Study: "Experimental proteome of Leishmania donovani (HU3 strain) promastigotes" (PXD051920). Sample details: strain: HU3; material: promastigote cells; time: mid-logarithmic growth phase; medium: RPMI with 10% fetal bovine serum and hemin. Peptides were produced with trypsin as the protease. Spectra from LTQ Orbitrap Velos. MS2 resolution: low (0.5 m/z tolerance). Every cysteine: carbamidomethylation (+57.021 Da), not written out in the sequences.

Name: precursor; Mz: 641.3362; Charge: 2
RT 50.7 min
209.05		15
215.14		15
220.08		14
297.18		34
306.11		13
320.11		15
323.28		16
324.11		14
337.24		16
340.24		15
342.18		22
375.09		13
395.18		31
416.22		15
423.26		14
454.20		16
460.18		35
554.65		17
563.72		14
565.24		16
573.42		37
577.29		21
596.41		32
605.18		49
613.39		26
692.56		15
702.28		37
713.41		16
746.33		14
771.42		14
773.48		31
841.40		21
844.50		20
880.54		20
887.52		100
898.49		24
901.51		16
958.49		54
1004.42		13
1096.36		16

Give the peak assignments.
887.52 y8, 958.49 y9, 573.42 y5, 702.28 y6, 395.18 b4, 773.48 y7, 306.11 b3-H2O

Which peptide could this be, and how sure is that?
SVHANAEGLEVR (firm, 99%)

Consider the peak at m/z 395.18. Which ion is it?
mz=395.18; ion=b4; description=the first 4 residues (SVHA), charge 1+

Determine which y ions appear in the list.
y5, y6, y7, y8 and y9.

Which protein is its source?
Flagellar attachment zone protein 1 conserved domain-containing protein (CGC20_5430, A0A504XWS4), residues 1189 to 1200; number of other genes with the same peptide: 4.

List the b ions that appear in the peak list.
b4.